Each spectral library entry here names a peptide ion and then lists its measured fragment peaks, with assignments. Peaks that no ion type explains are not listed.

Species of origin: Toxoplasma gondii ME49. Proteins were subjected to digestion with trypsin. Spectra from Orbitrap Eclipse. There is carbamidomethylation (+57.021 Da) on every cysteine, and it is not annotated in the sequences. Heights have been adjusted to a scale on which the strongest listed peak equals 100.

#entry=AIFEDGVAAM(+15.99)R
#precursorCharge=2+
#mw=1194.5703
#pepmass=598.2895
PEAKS
86.096 : 27% immonium L/I
120.081 : 83% immonium F
157.134 : 93% a2
175.119 : 18% y1
185.129 : 54% b2
233.166 : 27% internal IF-CO
249.124 : 38% internal FE-CO
261.160 : 11% internal IF
277.119 : 43% internal FE
329.194 : 7% y3-CH4SO
332.198 : 14% b3
392.147 : 19% internal FED
393.193 : 14% y3
400.232 : 23% y4-CH4SO
464.230 : 52% y4
499.299 : 6% y5-CH4SO
506.231 : 8% y9(2+)
556.322 : 42% y6-CH4SO
563.298 : 11% y5
620.320 : 56% y6
671.349 : 64% y7-CH4SO
735.347 : 100% y7
800.391 : 56% y8-CH4SO
846.378 : 9% y8-H2O
864.390 : 66% y8
947.458 : 82% y9-CH4SO
1011.457 : 85% y9
//
Match confidence: strong, 90%

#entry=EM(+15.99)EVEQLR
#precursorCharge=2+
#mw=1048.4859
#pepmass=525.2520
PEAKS
84.044 : 21% immonium E-H2O
86.096 : 75% immonium L/I
101.071 : 18% immonium Q
102.055 : 23% a1
175.119 : 60% y1
213.086 : 19% b2-CH4SO
259.075 : 66% b2-H2O
288.203 : 23% y2
388.120 : 25% b3-H2O
416.263 : 46% y3
545.305 : 100% y4
644.372 : 54% y5
755.398 : 32% y6-H2O
773.416 : 95% y6
//
Match confidence: very strong, 99%

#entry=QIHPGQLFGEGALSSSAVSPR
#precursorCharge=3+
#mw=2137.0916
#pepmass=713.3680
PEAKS
110.070 : 8% immonium H
120.080 : 18% immonium F
187.071 : 10% internal GE
244.092 : 15% internal GEG
255.144 : 9% y2-NH3
272.170 : 8% y2
334.140 : 4% internal FGE
359.204 : 16% y3
361.195 : 5% b3-H2O
379.209 : 10% b3
458.272 : 15% y4
529.309 : 19% y5
554.280 : 5% b10(2+)
582.795 : 9% b11(2+)
616.342 : 26% y6
618.312 : 6% b12(2+)
618.816 : 9% b12(2+) isotope
644.321 : 5% b6-NH3
661.341 : 11% b6
703.373 : 45% y7
757.402 : 8% b7-NH3
772.396 : 9% y8-H2O
774.427 : 16% b7
790.406 : 100% y8
903.491 : 44% y9
921.497 : 11% b8
974.527 : 8% y10
978.510 : 5% b9
1031.546 : 15% y11
1107.554 : 9% b10
1147.557 : 7% b11-NH3
1164.589 : 8% b11
1217.607 : 16% y13
1235.617 : 15% b12
//
Match confidence: strong, 90%

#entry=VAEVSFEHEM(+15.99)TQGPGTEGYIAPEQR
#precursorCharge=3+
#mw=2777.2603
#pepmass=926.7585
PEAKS
143.118 : 18% a2
155.081 : 13% internal GP
171.113 : 39% b2
175.119 : 19% y1
288.120 : 20% internal GTE
300.156 : 34% b3
303.178 : 33% y2
387.191 : 15% internal AEVS
512.249 : 15% y4-NH3
529.275 : 91% y4
600.312 : 93% y5
713.396 : 61% y6
876.458 : 27% y7
899.432 : 13% b8
933.482 : 100% y8
1028.473 : 20% b9
1062.523 : 53% y9
1163.572 : 21% y10
1175.504 : 15% b10
1220.596 : 20% y11
1276.562 : 12% b11
1317.651 : 25% y12
1374.665 : 23% y13
1397.637 : 15% b13-CH4SO
1404.610 : 25% b12
1461.627 : 21% b13
//
Match confidence: very strong, 99%

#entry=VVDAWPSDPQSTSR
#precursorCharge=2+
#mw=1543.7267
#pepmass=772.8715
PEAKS
159.091 : 9% immonium W
171.149 : 7% a2
175.119 : 3% y1
199.144 : 7% b2
215.102 : 1% internal VD
226.118 : 1% internal PQ
258.123 : 3% internal AW
286.140 : 5% internal VDA
300.120 : 1% internal PSD
314.171 : 18% b3
357.211 : 4% a4
373.151 : 7% internal DAW
385.208 : 12% b4
450.230 : 1% y4
472.219 : 8% internal VDAW
487.731 : 5% y9(2+)
543.293 : 4% a5
571.287 : 4% b5
580.769 : 3% y10(2+)
658.317 : 2% y6-NH3
675.342 : 63% y6
790.369 : 2% y7
877.400 : 5% y8
956.436 : 3% y9-H2O
974.452 : 100% y9
1160.530 : 12% y10
1231.573 : 4% y11
1346.599 : 6% y12
//
Match confidence: very strong, 99%

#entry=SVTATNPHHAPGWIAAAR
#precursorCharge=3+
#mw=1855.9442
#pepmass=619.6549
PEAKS
159.112 : 100% a2
175.119 : 9% y1
187.108 : 20% b2
209.105 : 7% internal HA
235.117 : 11% internal PH
270.145 : 8% b3-H2O
388.231 : 12% y4
501.315 : 9% y5
525.285 : 8% y10(2+)
593.820 : 14% y11(2+)
642.345 : 33% y12(2+)
744.413 : 7% y7
749.889 : 19% y14(2+)
785.408 : 25% y15(2+)
826.923 : 12% y16-H2O(2+)
835.931 : 74% y16(2+)
841.471 : 69% y8
912.508 : 56% y9
1049.566 : 48% y10
1186.621 : 12% y11
1283.682 : 15% y12
//
Match confidence: very strong, 99%